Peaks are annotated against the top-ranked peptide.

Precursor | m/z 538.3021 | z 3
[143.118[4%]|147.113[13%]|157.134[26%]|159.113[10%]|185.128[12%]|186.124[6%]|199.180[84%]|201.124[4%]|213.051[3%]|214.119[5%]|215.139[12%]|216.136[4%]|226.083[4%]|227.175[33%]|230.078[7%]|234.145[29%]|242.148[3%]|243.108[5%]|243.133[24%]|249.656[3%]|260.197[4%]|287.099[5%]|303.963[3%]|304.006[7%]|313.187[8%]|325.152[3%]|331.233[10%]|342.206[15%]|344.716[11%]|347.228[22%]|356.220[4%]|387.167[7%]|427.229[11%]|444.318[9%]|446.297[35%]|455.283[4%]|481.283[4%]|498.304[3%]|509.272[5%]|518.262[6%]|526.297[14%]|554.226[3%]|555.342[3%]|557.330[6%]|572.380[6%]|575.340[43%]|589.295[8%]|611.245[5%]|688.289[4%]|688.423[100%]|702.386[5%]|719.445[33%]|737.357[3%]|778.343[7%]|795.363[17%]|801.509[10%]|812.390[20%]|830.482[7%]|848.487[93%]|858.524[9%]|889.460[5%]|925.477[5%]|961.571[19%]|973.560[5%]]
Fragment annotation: y1 +K (147.113); y2 +S (234.145); y3 +L (347.228); y4 +V (446.297); y5 +E (575.340); y6 +L (688.423); y6²⁺ (344.716); y7 +I (801.509); y8 +G (858.524); y9 +D (973.560); b2 +AI (185.128); b3 +Q (313.187); b4 +N (427.229); b5 +V (526.297); b8 +NDG (812.390); b9 +I (925.477); y2-H2O (216.136); y4-NH3²⁺ (215.139); y5-H2O (557.330); b5-NH3 (509.272); b7-H2O (737.357); b8-NH3 (795.363); a2 (157.134); a5 (498.304); int NV-CO (186.124); int LS (201.124); int NV (214.119); int ND (230.078); int IQ (242.148); int QN (243.108); int LE (243.133); int NDG (287.099); int ILEV (455.283)
Proposed peptide: AIQNVNDGILEVLSK
Reliability: firm, 99%
Modified residues: none
Chemical formula: C70H121N19O24
Theoretical neutral mass: 1611.8832 Da
Precursor mass error: +0.8 ppm
Explained intensity: 54%
Bonds covered: 13 of 14
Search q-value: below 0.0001
Order not shown by the fragments: A1-I2
Likely also present: LLEFQLALK, 2+, precursor 537.83. Ions: b2 (227.175); y2 (260.197); y3 (331.233); b3 (356.220); y4 (444.318); y5 (572.380); y6 (719.445); y7 (848.487); y8 (961.571)

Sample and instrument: The sample under study is from Bos taurus. Sample details: material: testes parenchyma. Proteins were digested with trypsin. The instrument in this experiment was Q Exactive; ions were fragmented by HCD.